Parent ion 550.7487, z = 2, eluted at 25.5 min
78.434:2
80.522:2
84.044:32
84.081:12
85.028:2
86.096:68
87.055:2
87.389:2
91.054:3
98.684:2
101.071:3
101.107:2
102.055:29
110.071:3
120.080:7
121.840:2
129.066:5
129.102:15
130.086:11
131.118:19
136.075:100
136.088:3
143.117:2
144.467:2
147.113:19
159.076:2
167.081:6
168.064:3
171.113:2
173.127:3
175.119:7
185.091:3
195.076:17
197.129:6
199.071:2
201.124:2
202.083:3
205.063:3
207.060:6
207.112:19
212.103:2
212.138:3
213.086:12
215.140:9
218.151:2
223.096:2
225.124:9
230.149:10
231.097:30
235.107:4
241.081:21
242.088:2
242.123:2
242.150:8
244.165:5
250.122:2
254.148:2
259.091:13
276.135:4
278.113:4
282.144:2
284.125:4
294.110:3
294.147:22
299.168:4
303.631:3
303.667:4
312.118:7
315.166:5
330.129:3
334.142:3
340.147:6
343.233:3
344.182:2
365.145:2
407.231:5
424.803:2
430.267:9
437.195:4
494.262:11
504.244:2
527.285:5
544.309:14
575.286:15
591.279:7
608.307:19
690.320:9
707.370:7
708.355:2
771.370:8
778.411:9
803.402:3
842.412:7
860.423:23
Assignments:
147.113 y1+ +K
294.147 y2+ +M[+15.9949]
407.231 y3+ +L
494.262 y4+ +S
608.307 y5+ +N
771.370 y6+ +Y
842.412 y7+ +A
259.091 b2+ +EE
330.129 b3+ +A
129.102 y1-H2O+
130.086 y1-NH3+
230.149 y2-CH4SO+
276.135 y2-H2O+
343.233 y3-CH4SO+
430.267 y4-CH4SO+
544.309 y5-CH4SO+
591.279 y5-NH3+
707.370 y6-CH4SO+
778.411 y7-CH4SO+
241.081 b2-H2O+
312.118 b3-H2O+
102.055 a1+
231.097 a2+
173.127 int(SL-CO)
201.124 int(SL)
202.083 int(NS)
207.112 int(AY-CO)
235.107 int(AY)
278.113 int(YN)
315.166 int(NSL)
365.145 int(YNS)
84.044 imm. E-H2O
84.081 imm. K-NH3
86.096 imm. L/I
87.055 imm. N
101.107 imm. K
136.075 imm. Y
Proposed sequence: EEAYNSLM[+15.9949]K
Assignment confidence: 99%
Not ruled out: none
Modified residues: oxidation on M8 | Chemical formula: C46H73N11O18S | Monoisotopic mass: 1099.4856 Da | Precursor error: -2.5 ppm | Explained intensity: 67% | Bonds covered: 7 of 8 | Taxon: Homo sapiens
Further peaks fit a co-eluting peptide: LQGLDGQNTR (2+, m/z 551.28): y1+ 175.119, b2+ 242.150, b3+ 299.168, b5+ 527.285, y5+ 575.286, y6+ 690.320, y7+ 803.402, y8+ 860.423

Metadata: The study's record names Caenorhabditis elegans and Homo sapiens. Worm lysates were used for GFP-Trap or UV-crosslinked biotinylated-probe mRNA pull-down. Bound proteins were digested on-bead with the iST kit (trypsin) and measured label-free on a Q Exactive HF. Protease used: trypsin. The fragmentation method was HCD, and the measurements were made on Q Exactive HF.